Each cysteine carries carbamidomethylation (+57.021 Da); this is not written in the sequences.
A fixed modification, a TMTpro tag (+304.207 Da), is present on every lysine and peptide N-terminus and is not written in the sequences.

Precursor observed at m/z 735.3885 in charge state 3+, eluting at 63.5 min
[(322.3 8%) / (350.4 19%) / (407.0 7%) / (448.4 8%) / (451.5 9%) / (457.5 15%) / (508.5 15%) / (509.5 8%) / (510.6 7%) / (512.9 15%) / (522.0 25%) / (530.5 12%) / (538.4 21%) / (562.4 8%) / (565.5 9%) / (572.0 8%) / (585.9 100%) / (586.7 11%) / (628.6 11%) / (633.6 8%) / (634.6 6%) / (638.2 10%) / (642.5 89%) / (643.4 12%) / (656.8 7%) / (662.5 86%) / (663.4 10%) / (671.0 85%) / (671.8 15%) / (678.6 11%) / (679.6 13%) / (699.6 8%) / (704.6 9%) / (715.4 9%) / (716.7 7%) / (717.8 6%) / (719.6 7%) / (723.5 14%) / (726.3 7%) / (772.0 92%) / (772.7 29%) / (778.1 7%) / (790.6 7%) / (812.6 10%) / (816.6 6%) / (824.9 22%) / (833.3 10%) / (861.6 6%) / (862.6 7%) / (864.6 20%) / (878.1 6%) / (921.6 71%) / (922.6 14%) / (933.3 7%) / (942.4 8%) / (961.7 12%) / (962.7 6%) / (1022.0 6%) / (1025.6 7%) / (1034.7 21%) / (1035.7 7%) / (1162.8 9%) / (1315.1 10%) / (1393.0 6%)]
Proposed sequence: VSAHITEQLGMAPGGEFR
Est. probability: 99%
Also possible: none
Molecular formula: C90[13C]7H155N25[15N]2O29S; Precursor mass error: +2.6 ppm; Protein match: TraB domain-containing protein (TRABD, Q9H4I3); Residues: 155-172; Protein's organism: Homo sapiens; Order not fixed by the main ion series: V1-A3, M11-A12, F17-R18
Matched peaks:
| m/z | ion |
|---|---|
| 585.9 | b8^2 |
| 772.0 | b12^2 |
| 642.5 | b9^2 |
| 662.5 | y6 |
| 671.0 | b10^2 |
| 921.6 | y9 |
| 522.0 | b7^2 |
| 1034.7 | y10 |
| 864.6 | y8 |
| 350.4 | b4^2 |
| 457.5 | b6^2 |
| 508.5 | y4 |
| 922.6 | y9 M+1 |
| 663.4 | y6 M+1 |
| 812.6 | b5 |
| 715.4 | y7-H2O |
| 1162.8 | y11 |
| 451.5 | y3 |
| 565.5 | y5 |
| 699.6 | b4 |
| 942.4 | b16^2 |
| 322.3 | y2 |
| 633.6 | b9-H2O^2 |
| 562.4 | b3 |
| 1035.7 | y10 M+1 |
| 407.0 | b5^2 |
| 933.3 | b16-H2O^2 |
| 1393.0 | y13 |

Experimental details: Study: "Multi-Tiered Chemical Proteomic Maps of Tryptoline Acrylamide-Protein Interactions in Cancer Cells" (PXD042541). The biological material was derived from Homo sapiens. The sample: strain: Ramos; material: cells. Peptides were produced with trypsin as the protease. The experiment used CID for fragmentation. Fragments were measured at unit resolution, so match them within 0.5 m/z.